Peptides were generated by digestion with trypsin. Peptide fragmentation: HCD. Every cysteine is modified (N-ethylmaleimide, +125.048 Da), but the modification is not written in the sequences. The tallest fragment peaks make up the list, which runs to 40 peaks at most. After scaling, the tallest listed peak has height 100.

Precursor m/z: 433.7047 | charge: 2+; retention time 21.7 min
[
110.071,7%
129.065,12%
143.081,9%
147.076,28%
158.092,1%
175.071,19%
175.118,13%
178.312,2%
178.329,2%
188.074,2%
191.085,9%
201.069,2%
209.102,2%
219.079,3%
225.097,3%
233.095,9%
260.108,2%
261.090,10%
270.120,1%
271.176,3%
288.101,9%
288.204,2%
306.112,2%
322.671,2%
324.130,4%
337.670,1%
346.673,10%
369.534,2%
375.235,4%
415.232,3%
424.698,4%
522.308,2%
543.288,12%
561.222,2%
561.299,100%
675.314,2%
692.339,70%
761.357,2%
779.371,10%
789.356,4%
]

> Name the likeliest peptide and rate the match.
SSMEGSLR
Match probability: 0.99

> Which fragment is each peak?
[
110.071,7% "none"
129.065,12% "none"
143.081,9% "none"
147.076,28% "a2"
158.092,1% "y1-17"
175.071,19% "b2"
175.118,13% "y1"
178.312,2% "none"
178.329,2% "none"
188.074,2% "none"
191.085,9% "int SM-28"
201.069,2% "int SM-18"
209.102,2% "none"
219.079,3% "int SM"
225.097,3% "none"
233.095,9% "int ME-28"
260.108,2% "none"
261.090,10% "int ME"
270.120,1% "none"
271.176,3% "y2-17"
288.101,9% "b3-18"
288.204,2% "y2"
306.112,2% "b3"
322.671,2% "none"
324.130,4% "none"
337.670,1% "y6-18^2"
346.673,10% "y6^2"
369.534,2% "none"
375.235,4% "y3"
415.232,3% "y4-17"
424.698,4% "parent-18^2"
522.308,2% "none"
543.288,12% "y5-18"
561.222,2% "none"
561.299,100% "y5"
675.314,2% "y6-17"
692.339,70% "y6"
761.357,2% "y7-18"
779.371,10% "y7"
789.356,4% "none"
]

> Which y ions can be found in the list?
y1, y2, y3, y5, y6 and y7.

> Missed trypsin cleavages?
No, none.